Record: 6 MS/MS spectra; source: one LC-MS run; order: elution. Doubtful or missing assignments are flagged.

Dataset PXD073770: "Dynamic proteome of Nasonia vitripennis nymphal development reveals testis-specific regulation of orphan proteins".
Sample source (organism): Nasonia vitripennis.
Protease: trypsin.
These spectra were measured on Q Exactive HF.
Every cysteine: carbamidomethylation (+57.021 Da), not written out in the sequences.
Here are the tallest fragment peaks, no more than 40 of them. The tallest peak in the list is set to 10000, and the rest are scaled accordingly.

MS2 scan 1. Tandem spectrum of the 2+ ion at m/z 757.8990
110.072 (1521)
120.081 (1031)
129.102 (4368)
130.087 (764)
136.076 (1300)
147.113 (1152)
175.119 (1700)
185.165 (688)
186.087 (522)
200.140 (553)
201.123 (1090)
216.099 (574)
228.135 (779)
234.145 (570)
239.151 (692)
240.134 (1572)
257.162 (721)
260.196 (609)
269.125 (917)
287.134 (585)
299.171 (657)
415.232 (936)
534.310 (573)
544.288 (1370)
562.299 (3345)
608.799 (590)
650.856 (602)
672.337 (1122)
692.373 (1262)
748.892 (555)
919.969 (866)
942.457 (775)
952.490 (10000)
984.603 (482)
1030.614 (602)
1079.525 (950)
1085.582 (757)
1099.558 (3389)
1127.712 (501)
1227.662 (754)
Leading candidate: ASQKFPYPSFSVR as its M+1 isotope (highly likely)
Taxon: Nasonia vitripennis
Neutral mass: 1513.783 Da (M+1 peak)
Annotated peaks:
120.08,immonium F
136.08,immonium Y
175.12,y1+
216.10,internal SQ
257.16,y2-NH3+
269.13,b3-H2O+
287.13,b3+
415.23,b4+
544.29,b5-H2O+
562.30,b5+
692.37,y6+
952.49,y8+
1099.56,y9+
1227.66,y10+

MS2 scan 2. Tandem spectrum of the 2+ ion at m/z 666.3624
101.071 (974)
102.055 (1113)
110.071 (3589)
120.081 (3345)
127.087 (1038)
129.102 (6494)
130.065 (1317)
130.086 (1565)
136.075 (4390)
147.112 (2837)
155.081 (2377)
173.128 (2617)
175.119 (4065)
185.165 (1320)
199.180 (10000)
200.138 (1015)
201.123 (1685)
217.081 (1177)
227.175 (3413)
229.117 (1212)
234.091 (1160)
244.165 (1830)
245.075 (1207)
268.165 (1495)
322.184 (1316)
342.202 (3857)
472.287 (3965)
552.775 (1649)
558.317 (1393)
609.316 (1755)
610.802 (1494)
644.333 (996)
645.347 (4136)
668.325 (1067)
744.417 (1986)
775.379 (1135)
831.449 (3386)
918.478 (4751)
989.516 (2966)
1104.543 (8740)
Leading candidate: LLDASSVSHVFR as its M+1 isotope (almost certain)
Taxon: Nasonia vitripennis
Neutral mass: 1330.710 Da (M+1 peak)
Annotated peaks:
110.07,immonium H
120.08,immonium F
175.12,y1+
199.18,a2+
201.12,internal LD-CO
227.18,b2+
229.12,internal LD
322.18,y2+
342.20,b3+
552.78,y10++
558.32,y4+
609.32,y11++
645.35,y5+
744.42,y6+
831.45,y7+
918.48,y8+
989.52,y9+
1104.54,y10+

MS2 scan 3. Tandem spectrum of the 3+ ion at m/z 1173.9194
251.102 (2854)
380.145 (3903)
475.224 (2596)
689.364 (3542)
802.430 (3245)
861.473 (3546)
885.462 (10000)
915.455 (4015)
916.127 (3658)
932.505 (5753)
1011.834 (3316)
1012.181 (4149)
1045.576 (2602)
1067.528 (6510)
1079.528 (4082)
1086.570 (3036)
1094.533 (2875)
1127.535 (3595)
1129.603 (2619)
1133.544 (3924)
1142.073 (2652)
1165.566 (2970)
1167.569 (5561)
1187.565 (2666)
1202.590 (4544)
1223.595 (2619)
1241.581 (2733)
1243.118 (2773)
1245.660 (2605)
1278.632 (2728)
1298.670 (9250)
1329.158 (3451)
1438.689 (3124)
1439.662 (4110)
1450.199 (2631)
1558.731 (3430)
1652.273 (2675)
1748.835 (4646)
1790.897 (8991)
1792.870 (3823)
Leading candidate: TISTSENQTATQSLDSTDKTYAEIAATSNELVK as its M+2 isotope (highly likely)
Neutral mass: 3518.736 Da (M+2 peak)
Annotated peaks:
861.47,y8+
932.51,y9+
1045.58,y10+
1167.57,parent-NH3+++
1243.12,y23++
1245.66,y12+
1278.63,y24++
1329.16,y25++
1450.20,y27++
1652.27,y31++

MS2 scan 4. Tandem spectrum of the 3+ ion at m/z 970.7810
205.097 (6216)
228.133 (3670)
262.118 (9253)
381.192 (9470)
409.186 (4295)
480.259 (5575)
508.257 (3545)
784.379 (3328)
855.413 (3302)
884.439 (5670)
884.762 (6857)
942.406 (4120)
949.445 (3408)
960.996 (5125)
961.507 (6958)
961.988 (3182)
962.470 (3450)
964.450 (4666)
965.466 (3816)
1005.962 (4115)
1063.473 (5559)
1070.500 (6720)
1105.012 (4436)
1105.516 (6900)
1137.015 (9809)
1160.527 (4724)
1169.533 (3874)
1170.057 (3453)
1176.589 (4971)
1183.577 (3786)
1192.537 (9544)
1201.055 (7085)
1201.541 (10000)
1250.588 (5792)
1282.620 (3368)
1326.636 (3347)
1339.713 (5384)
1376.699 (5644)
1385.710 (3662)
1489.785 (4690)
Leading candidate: GFGFVQFDDEQAAQNAIKNENGSM[Oxidation]FK as its M+2 isotope (highly likely)
Neutral mass: 2909.321 Da (M+2 peak)
Annotated peaks:
205.10,b2+
228.13,internal VQ
262.12,b3+
381.19,a4+
409.19,b4+
480.26,a5+
508.26,b5+
784.38,y14++
942.41,y8+
964.45,parent-NH3+++
1005.96,y18++
1063.47,y19++
1070.50,y9+
1105.01,y20-CH4SO++
1105.52,b20++
1137.02,y20++
1183.58,y10+
1192.54,y21-NH3++
1201.06,y21++
1250.59,y22++

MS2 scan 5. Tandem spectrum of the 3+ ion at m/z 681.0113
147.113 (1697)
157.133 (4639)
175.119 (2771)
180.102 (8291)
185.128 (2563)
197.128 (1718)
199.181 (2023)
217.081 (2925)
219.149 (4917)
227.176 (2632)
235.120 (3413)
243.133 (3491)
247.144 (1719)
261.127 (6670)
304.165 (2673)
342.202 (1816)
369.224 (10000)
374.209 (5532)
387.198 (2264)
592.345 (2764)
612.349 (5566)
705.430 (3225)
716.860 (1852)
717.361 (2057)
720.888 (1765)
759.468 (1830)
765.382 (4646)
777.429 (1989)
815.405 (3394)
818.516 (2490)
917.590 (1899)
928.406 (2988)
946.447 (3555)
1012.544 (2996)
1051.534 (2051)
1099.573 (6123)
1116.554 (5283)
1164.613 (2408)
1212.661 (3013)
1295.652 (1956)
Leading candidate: LAYYPHMLGEFTELLDK as its M+1 isotope (highly likely)
Neutral mass: 2040.012 Da (M+1 peak)
Annotated peaks:
147.11,y1+
157.13,a2+
185.13,b2+
716.86,y12++
717.36,y12++ 13C
765.38,y13++
1051.53,y9+
1164.61,y10+
1295.65,y11+

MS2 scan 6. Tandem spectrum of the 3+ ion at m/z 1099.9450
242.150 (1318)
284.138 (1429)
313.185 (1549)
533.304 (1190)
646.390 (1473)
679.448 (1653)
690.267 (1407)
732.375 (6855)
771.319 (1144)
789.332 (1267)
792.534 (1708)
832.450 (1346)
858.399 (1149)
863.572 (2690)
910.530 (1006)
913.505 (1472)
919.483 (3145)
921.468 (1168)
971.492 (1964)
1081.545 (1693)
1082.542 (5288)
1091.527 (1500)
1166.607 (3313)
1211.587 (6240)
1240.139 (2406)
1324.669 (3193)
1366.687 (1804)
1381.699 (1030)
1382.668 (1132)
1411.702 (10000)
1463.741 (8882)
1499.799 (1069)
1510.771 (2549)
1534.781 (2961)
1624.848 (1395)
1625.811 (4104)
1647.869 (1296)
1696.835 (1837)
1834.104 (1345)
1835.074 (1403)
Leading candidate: AGLALSTDELPIKINLIAPPLYVMTTSTPEK as its M+1 isotope (about even)
Neutral mass: 3296.813 Da (M+1 peak)
Annotated peaks:
242.15,b3+
313.19,b4+
679.45,internal PIKINL
732.38,y13++
971.49,b10+
1366.69,y12+
1463.74,y13+
1534.78,y14+
1647.87,y15+